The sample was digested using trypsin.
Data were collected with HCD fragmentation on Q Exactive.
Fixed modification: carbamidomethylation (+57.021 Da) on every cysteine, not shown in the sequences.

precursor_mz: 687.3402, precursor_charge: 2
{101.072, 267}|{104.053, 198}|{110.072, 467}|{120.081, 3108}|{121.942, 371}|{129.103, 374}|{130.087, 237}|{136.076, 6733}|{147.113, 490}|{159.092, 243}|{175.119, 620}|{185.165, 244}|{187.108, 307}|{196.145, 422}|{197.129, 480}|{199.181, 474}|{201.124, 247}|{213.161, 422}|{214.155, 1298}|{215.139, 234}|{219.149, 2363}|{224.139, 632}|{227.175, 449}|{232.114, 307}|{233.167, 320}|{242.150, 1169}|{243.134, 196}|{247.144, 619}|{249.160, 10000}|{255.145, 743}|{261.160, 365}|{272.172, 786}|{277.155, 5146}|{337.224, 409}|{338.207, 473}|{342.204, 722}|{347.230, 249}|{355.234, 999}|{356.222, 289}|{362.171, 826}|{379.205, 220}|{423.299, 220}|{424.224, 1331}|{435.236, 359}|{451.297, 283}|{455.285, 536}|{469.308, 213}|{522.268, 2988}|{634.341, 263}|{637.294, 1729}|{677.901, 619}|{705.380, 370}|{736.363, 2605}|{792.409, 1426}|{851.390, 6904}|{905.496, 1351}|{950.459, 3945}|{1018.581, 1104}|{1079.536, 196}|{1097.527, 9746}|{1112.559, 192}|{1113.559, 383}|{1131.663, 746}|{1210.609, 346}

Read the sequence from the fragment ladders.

Since the precursor at m/z 687.3402 has charge 2+, its neutral mass is 1372.666 Da.

y series, read from the C-terminus, beginning at water plus a proton (19.018):
y1 175.119: +156.101 = R
y2 272.172: +97.053 = P
y3 435.236: +163.064 = Y
y4 522.268: +87.032 = S
y5 637.294: +115.026 = D
y6 736.363: +99.069 = V
y7 851.390: +115.027 = D
y8 950.459: +99.069 = V
y9 1097.527: +147.068 = F
y10 1210.609: +113.082 = L/I
Going from the last y ion to the whole peptide (MH+): 163.06 = Y

b fragments, read from the N-terminus, starting with one proton (1.007):
b2 277.155: +276.148 = a gap (could be L/I + Y, in either order)
b3 424.224: +147.069 = F

The sequence assigned to this spectrum is YIFVDVDSYPR, and its computed mass is 1372.666 Da. The steps do not tell L from I, so the letters chosen there are not shown by the ladders.

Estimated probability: 0.99
Ions assigned:
y1	175.119
y2	272.172
y3	435.236
y4	522.268
y5	637.294
y6	736.363
y7	851.390
y8	950.459
y9	1097.527
y10	1210.609
b2	277.155
b3	424.224
y2-NH3	255.145
a2	249.160
internal FV-CO	219.149
internal IF-CO	233.167
internal FV	247.144
internal IF	261.160
internal FVD	362.171
immonium F	120.081
immonium Y	136.076